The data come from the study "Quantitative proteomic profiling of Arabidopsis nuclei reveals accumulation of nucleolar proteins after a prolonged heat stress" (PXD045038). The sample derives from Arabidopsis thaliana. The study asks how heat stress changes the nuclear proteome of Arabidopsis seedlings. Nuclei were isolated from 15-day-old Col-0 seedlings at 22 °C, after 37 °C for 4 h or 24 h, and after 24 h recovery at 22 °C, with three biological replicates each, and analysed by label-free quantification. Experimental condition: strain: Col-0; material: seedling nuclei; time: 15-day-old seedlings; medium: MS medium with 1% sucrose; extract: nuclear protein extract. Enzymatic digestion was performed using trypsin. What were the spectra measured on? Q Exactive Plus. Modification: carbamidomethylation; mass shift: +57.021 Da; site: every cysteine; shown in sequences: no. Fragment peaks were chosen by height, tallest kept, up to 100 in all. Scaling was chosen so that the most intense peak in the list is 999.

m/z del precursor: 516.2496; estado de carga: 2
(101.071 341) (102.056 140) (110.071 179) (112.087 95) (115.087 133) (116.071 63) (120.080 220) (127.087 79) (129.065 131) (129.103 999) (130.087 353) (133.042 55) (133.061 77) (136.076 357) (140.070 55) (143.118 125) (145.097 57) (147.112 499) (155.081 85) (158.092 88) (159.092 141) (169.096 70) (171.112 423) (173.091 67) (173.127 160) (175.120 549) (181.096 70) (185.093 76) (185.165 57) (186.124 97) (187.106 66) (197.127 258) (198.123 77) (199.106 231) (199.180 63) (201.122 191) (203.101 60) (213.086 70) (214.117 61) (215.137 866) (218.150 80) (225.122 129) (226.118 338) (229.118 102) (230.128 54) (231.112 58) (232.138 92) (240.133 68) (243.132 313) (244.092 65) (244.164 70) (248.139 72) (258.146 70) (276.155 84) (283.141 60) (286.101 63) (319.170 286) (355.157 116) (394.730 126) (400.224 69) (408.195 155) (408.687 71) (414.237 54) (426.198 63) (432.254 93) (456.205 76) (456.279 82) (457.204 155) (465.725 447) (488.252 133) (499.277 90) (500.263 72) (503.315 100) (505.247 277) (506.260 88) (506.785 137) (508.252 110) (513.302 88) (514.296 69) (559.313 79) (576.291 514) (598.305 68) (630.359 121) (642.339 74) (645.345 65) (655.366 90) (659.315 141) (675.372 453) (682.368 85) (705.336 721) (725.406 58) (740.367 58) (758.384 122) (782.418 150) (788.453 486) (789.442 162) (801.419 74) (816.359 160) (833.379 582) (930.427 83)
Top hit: TPQEAWSGR [99%]
Chemical formula: C44H66N14O15
Calculated monoisotopic mass: 1030.4832 Da
Mass error: +1.4 ppm
Share of listed intensity explained: 35%
Cleavages seen: 8 of 8
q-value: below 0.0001
Order not shown by the fragments: none
Assigned peaks: 175.120 y1 | 232.138 y2 | 319.170 y3 | 505.247 y4 | 576.291 y5 | 705.336 y6 | 833.379 y7 | 930.427 y8 | 465.725 y8^2 | 199.106 b2 | 456.205 b4 | 158.092 y1-17 | 816.359 y7-17 | 408.195 y7-18^2 | 408.687 y7-17^2 | 457.204 y8-17^2 | 181.096 b2-18 | 171.112 a2 | 355.157 int PQE | 426.198 int PQEA | 101.071 immonium Q | 102.056 immonium E | 112.087 immonium R-17 | 159.092 immonium W